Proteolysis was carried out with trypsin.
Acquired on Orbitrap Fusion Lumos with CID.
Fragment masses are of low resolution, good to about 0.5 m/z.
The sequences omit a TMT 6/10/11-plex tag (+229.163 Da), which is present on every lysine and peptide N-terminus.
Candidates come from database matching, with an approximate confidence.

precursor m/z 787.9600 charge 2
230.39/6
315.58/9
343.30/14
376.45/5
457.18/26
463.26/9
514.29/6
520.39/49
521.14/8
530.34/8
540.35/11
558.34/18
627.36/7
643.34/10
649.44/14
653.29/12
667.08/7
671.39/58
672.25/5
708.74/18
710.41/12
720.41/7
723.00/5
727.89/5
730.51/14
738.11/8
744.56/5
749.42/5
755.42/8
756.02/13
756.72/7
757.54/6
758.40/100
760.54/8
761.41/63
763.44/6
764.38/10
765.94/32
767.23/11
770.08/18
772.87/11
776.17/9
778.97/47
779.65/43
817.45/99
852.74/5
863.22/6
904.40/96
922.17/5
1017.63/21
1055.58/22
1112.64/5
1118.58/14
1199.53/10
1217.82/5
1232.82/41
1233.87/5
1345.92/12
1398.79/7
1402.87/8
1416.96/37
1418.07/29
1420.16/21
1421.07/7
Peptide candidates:
  LNTLSPAEGSK: 99%
Modifications: only the fixed ones; Chemical formula: C63[13C]8H121N15[15N]2O22; Monoisotopic mass: 1573.9081 Da; Bonds covered: 10 of 10; Precursor neutral mass: 1573.905 Da
Ion assignments:
758.40,b5
817.45,y6
904.40,y7
671.39,b4
520.39,y3
778.97,precursor-H2O++
1232.82,y10
457.18,b2
1055.58,b8
1017.63,y8
558.34,b3
730.51,a5
1118.58,y9
343.30,b1
649.44,y4
653.29,b4-H2O
540.35,b3-H2O
1199.53,b10
643.34,a4
463.26,y2
530.34,a3
720.41,y5
1233.87,y10 isotope
376.45,y1
1112.64,b9
672.25,b4 isotope